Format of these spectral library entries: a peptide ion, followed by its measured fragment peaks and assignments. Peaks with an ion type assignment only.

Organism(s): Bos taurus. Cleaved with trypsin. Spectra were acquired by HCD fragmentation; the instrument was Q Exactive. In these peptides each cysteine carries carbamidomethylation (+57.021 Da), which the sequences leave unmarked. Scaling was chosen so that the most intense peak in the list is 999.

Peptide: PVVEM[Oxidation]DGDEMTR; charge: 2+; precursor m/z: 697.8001
1198.47 = 630 <y10>
1134.47 = 398 <y10-CH4SO>
1099.40 = 443 <y9>
1081.39 = 67 <y9-H2O>
1035.41 = 277 <y9-CH4SO>
970.36 = 229 <y8>
906.36 = 150 <y8-CH4SO>
859.36 = 79 <b8>
823.33 = 234 <y7>
708.30 = 254 <y6>
687.30 = 90 <b6>
665.80 = 254 <precursor-CH4SO++>
599.74 = 68 <y10++>
536.25 = 204 <y4>
425.24 = 127 <b4>
407.21 = 106 <y3>
296.20 = 255 <b3>
229.12 = 75 <internal VE>
211.11 = 69 <internal VE-H2O>
201.12 = 65 <internal VE-CO>
197.13 = 949 <b2>
175.12 = 123 <y1>
169.13 = 999 <a2>
Confidence in the match: 99%

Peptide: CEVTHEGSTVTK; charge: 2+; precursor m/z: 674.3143
1100.47 = 205 <b10>
1082.46 = 271 <b10-H2O>
1058.55 = 434 <y10>
1001.40 = 159 <b9>
983.39 = 203 <b9-H2O>
959.48 = 870 <y9>
858.43 = 706 <y8>
756.30 = 230 <b6>
721.37 = 425 <y7>
665.81 = 813 <precursor-NH3++>
665.31 = 503 <precursor-H2O++>
627.25 = 144 <b5>
592.33 = 385 <y6>
529.78 = 275 <y10++>
492.20 = 151 <b9-H2O++>
490.19 = 141 <b4>
480.24 = 155 <y9++>
429.72 = 210 <y8++>
389.15 = 503 <b3>
361.15 = 139 <a3>
290.08 = 999 <b2>
262.09 = 327 <a2>
248.16 = 769 <y2>
230.15 = 159 <y2-H2O>
201.12 = 171 <internal VT>
173.13 = 204 <internal VT-CO>
147.11 = 560 <y1>
Confidence in the match: 99%